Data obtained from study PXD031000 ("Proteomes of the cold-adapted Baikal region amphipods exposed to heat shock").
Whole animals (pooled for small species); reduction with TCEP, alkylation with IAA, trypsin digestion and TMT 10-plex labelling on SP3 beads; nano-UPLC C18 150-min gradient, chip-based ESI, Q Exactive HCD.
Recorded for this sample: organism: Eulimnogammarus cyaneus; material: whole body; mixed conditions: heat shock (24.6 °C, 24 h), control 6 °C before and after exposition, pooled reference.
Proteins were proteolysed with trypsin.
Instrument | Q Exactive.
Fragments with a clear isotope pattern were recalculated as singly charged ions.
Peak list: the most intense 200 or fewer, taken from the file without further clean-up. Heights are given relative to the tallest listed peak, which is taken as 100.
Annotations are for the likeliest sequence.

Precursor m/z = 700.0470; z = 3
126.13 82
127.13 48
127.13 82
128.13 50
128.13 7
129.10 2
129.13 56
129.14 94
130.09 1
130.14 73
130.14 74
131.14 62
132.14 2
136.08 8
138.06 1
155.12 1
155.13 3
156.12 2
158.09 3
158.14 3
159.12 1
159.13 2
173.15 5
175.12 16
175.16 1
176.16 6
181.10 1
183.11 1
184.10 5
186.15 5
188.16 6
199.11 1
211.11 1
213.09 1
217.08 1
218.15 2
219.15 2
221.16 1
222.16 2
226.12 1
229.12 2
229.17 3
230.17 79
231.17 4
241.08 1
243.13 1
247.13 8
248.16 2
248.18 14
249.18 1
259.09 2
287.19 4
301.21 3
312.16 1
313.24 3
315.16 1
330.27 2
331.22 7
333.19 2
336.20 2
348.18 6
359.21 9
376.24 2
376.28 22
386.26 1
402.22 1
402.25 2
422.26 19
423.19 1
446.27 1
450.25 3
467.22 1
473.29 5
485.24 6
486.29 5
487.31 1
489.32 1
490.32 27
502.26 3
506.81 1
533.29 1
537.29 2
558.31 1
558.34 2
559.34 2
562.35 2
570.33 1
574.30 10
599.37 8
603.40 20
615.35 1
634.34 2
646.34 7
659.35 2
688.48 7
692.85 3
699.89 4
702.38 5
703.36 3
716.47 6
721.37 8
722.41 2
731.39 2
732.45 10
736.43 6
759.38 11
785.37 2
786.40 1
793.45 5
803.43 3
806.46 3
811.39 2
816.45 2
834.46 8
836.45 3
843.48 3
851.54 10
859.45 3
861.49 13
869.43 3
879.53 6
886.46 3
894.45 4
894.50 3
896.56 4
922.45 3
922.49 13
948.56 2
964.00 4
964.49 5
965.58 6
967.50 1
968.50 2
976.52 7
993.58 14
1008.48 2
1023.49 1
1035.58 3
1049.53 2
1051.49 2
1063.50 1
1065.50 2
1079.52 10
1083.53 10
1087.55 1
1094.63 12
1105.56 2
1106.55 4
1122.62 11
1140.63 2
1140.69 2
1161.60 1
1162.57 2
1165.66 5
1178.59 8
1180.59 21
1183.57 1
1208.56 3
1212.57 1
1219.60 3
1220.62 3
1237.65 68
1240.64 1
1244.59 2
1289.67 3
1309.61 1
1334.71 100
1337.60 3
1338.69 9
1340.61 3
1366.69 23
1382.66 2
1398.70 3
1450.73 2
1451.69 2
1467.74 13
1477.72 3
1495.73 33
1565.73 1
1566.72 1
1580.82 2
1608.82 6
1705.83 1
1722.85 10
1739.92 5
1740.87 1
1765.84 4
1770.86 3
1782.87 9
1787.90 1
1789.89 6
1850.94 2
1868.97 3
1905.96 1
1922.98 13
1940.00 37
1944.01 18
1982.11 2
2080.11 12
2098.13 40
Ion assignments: 126.13 -> tag reporter | 127.13 -> tag reporter | 127.13 -> tag reporter | 128.13 -> tag reporter | 128.13 -> tag reporter | 129.13 -> tag reporter | 129.14 -> tag reporter | 130.14 -> tag reporter | 130.14 -> tag reporter | 131.14 -> tag reporter | 132.14 -> tag reporter M+1 | 136.08 -> imm Y | 230.17 -> whole tag | 231.17 -> whole tag M+1 | 331.22 -> a1 | 359.21 -> b1 | 376.28 -> y1 | 473.29 -> y2-NH3 | 490.32 -> y2 | 603.40 -> y3 | 688.48 -> a2 | 716.47 -> b2 | 732.45 -> y4 | 843.48 -> y5-H2O | 851.54 -> a3 | 861.49 -> y5 | 879.53 -> b3 | 965.58 -> a4 | 976.52 -> y6 | 993.58 -> b4 | 1087.55 -> y7-H2O | 1094.63 -> a5 | 1105.56 -> y7 | 1122.62 -> b5 | 1219.60 -> y8 | 1220.62 -> b6-NH3 | 1237.65 -> b6 | 1338.69 -> a7 | 1366.69 -> b7 | 1382.66 -> y9 | 1467.74 -> a8 | 1477.72 -> b8-H2O | 1495.73 -> b8 | 1580.82 -> a9 | 1608.82 -> b9 | 1705.83 -> b10-NH3 | 1722.85 -> b10 | 1739.92 -> y10 | 2098.13 -> p
ID: (+229.16)-EK(+229.16)YNEDEELNK(+229.16)
Confidence: 99%
Modified residues: a TMT 6/10/11-plex tag on the N-terminus, a TMT 6/10/11-plex tag on K2 and a TMT 6/10/11-plex tag on K11
Theoretical neutral mass: 2097.1198 Da
Error: -0.3 ppm
Bond coverage: 10 of 10
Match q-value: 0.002
Neutral mass: 2097.119 Da
Order not shown by the fragments: none